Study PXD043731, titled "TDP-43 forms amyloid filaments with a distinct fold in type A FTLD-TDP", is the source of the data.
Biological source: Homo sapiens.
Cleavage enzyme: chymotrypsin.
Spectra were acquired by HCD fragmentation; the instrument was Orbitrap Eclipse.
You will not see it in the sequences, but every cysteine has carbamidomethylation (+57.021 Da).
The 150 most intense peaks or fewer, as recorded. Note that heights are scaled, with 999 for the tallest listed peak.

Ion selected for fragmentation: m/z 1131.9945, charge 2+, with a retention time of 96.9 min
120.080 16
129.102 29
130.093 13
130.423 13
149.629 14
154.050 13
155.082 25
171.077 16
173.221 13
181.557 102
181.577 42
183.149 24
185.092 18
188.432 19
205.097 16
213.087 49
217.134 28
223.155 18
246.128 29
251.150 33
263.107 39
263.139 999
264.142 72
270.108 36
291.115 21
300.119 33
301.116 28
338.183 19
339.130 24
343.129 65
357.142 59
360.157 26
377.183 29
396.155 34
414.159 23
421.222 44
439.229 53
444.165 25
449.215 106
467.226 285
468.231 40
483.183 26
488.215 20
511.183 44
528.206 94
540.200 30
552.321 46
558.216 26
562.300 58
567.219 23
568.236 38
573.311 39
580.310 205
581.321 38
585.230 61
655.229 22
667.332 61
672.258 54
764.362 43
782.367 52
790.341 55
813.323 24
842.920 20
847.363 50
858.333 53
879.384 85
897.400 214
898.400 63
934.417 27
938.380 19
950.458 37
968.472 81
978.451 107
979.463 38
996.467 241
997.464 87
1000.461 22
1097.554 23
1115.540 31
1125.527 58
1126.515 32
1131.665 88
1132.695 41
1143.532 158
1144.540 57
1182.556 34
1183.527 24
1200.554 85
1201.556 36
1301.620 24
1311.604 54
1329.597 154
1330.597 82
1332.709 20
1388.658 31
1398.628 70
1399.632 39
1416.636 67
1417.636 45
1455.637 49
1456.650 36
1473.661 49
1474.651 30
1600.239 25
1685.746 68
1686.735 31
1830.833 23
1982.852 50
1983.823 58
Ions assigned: 263.139 y(2)+, 377.183 y(3)+, 790.341 y(8)+, 847.363 y(9)+, 467.226 b(4)+, 580.310 b(5)+, 667.332 b(6)+, 782.367 b(7)+, 897.400 b(8)+, 996.467 b(9)+, 1143.532 b(10)+, 1200.554 b(11)+, 1329.597 b(12)+, 1416.636 b(13)+, 1473.661 b(14)+, 1685.746 b(16)+, 360.157 y(3)-NH3+, 449.215 b(4)-H2O+, 562.300 b(5)-H2O+, 764.362 b(7)-H2O+, 879.384 b(8)-H2O+, 978.451 b(9)-H2O+, 1125.527 b(10)-H2O+, 1182.556 b(11)-H2O+, 1311.604 b(12)-H2O+, 1398.628 b(13)-H2O+, 1455.637 b(14)-H2O+, 1982.852 b(20)-H2O+, 1983.823 b(20)-NH3+, 439.229 a(4)+, 968.472 a(9)+, 1115.540 a(10)+, 155.082 GP internal, 185.092 PD-CO internal, 205.097 FG internal, 213.087 PD internal, 223.155 LH-CO internal, 251.150 LH internal, 270.108 GPD internal, 300.119 PDS internal, 338.183 SLH internal, 357.142 SGPD internal, 528.206 PDSGGN internal, 120.080 imm(F), 264.142 y(2)+ M+1, 468.231 b(4)+ M+1, 898.400 b(8)+ M+1, 979.463 b(9)-H2O+ M+1, 997.464 b(9)+ M+1, 1144.540 b(10)+ M+1, 1201.556 b(11)+ M+1, 1330.597 b(12)+ M+1, 1399.632 b(13)-H2O+ M+1, 1417.636 b(13)+ M+1, 1456.650 b(14)-H2O+ M+1, 1686.735 b(16)+ M+1
Interpretation: ESLHISDDVFGESGPDSGGNPF
Chance of being right: 99%
Lower-ranked matches: n/a
Mods: none
Formula: C97H139N25O38
Precursor mass error: +1.4 ppm
Protein's organism: Homo sapiens
Observed mass: 2261.974 Da